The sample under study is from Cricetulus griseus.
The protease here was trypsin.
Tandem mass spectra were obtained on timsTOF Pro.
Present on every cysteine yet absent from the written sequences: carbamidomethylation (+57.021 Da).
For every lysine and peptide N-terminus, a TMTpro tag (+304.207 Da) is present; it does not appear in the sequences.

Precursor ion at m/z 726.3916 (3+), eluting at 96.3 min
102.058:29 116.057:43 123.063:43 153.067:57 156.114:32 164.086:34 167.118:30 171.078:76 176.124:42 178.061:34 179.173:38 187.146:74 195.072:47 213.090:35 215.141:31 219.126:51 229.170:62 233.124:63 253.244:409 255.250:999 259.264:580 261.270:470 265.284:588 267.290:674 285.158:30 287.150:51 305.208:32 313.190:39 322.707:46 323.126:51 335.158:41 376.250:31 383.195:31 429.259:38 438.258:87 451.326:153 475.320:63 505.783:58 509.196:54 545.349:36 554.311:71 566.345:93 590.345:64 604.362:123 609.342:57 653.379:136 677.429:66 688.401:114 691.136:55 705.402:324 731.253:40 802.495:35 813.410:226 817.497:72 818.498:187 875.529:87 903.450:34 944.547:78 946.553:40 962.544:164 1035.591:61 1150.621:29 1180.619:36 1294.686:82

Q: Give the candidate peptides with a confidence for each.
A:
  AVETLGSTSTICSDK: 0.99

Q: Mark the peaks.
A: y1+ 451.326; y2+ 566.345; y3+ 653.379; y4+ 813.410; b1+ 376.250; b2+ 475.320; b3+ 604.362; b4+ 705.402; b5+ 818.498; b6+ 875.529; b7+ 962.544; b9+ 1150.621; b7-H2O+ 944.547

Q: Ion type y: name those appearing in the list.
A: y1, y2, y3 and y4.